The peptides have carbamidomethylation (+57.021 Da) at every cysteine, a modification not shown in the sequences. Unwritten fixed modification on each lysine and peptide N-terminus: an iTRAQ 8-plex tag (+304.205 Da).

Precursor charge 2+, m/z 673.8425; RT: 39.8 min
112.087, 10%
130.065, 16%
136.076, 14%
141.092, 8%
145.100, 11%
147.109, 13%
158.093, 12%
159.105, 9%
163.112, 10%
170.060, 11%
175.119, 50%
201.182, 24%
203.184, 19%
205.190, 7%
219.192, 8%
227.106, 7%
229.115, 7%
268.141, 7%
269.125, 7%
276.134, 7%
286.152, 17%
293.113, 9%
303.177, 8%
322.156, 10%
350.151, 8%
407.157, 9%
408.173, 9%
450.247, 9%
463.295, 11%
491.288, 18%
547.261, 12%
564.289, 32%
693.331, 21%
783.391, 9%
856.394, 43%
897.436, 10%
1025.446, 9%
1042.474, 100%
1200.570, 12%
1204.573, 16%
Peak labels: 175.119 y1 +R; 303.177 y2 +Q; 450.247 y3 +F; 564.289 y4 +N; 693.331 y5 +E; 856.394 y6 +Y; 491.288 b1 +W; 783.391 b3 +YE; 897.436 b4 +N; 158.093 y1-NH3; 286.152 y2-NH3; 547.261 y4-NH3; 463.295 a1; 276.134 internal-FQ; 293.113 internal-YE; 407.157 internal-YEN; 112.087 immonium R-NH3; 136.076 immonium Y
Leading candidate: WYENFQR - firm, 99%
Modified residues: only the fixed ones; Chemical formula: C56[13C]7H87N16[15N]O16; Theoretical neutral mass: 1345.6722 Da; Error: -1.3 ppm; Protein match: Protein Hikeshi (HIKESHI, A0A452FU94); Position in protein: 180-186

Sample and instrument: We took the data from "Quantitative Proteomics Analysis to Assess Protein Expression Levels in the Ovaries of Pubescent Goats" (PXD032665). Sample species: Capra hircus. Sample conditions: strain: Anhui white goat; material: ovary; itraq mix: prepubertal and pubertal ovaries. Proteins were proteolysed with trypsin. Instrument = Q Exactive HF.